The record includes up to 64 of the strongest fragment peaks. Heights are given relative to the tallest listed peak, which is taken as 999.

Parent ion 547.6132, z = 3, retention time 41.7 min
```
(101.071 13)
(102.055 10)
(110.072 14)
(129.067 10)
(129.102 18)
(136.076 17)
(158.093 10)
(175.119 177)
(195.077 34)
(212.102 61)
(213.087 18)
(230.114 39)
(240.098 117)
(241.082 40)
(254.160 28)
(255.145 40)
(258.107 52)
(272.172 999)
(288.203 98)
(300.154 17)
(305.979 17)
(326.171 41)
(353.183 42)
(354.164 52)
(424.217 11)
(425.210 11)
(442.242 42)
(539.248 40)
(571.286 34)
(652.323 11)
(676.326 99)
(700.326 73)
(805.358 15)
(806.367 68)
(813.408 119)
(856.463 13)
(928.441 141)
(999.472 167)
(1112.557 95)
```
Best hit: QEIADIEEGRIDPR (fairly confident)
Calculated monoisotopic mass: 1639.8166 Da
Matched intensity: 72%
Protein's organism: Homo sapiens
Observed mass: 1639.818 Da
Order not fixed by the main ion series: Q1-E2, I3-E8, G9-R10, I11-D12
Fragment assignments:
a1 101.071
imm. E 102.055
y1-NH3 158.093
y1 175.119
int. DP 213.087
a2 230.114
b2-H2O 240.098
b2-NH3 241.082
y2-H2O 254.160
y2-NH3 255.145
b2 258.107
y2 272.172
int. IAD 300.154
int. IDP 326.171
b3-H2O 353.183
b3-NH3 354.164
b4-H2O 424.217
b4-NH3 425.210
int. GRID 442.242
b5-H2O 539.248
b10^2+ 571.286
b6-H2O 652.323
b12-H2O^2+ 676.326
b8 928.441

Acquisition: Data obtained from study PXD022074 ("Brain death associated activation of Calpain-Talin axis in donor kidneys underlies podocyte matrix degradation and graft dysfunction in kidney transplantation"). In terms of species, the sample is from Homo sapiens. Recorded for this sample: run type: fraction series; material: kidney cortex biopsy, pooled; fraction: gel slice 07. The digesting enzyme was trypsin. MS used: Q Exactive HF.